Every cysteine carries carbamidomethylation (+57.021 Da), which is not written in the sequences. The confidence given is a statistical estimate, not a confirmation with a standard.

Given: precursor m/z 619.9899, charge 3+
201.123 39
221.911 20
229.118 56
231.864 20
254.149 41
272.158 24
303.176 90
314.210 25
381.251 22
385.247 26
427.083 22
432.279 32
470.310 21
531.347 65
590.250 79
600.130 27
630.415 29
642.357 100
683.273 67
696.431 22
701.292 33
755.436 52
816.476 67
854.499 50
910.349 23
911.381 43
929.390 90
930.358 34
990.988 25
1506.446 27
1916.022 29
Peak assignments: 254.149 [internal-VAT-H2O], 272.158 [internal-VAT], 432.279 [y4], 531.347 [y5], 630.415 [y6], 683.273 [b6-H2O], 816.476 [y8], 911.381 [b8-H2O], 929.390 [b8]
Candidate sequences:
1) EGDRQDLDLDAVVATLK (confidence 90%)
Chemical formula: C78H132N22O30 | Monoisotopic mass: 1856.9480 Da | Error: -0.1 ppm | Share of listed intensity explained: 35% | Backbone bonds with an ion: 5 of 16 | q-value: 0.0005 | From protein: Proline--tRNA ligase (proS, B1XP53)

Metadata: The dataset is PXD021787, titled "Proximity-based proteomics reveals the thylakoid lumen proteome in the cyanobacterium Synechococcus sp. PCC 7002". Species in the dataset: Synechococcus sp. and Picosynechococcus sp. PCC 7002. Recorded for this sample: strain: PCC 7002; material: cells; medium: A+ medium, 37 °C, continuous light; treatment: biotin-phenol 2.5 mM 30 min then H2O2 10 mM 1 min (APEX2 labelling); extract: streptavidin enrichment of biotinylated proteins, on-bead trypsin digest. Proteins were subjected to digestion with trypsin. Data were collected on Q Exactive HF-X. Multiply charged fragments may be listed at their singly charged m/z, since the data were charge-deconvoluted.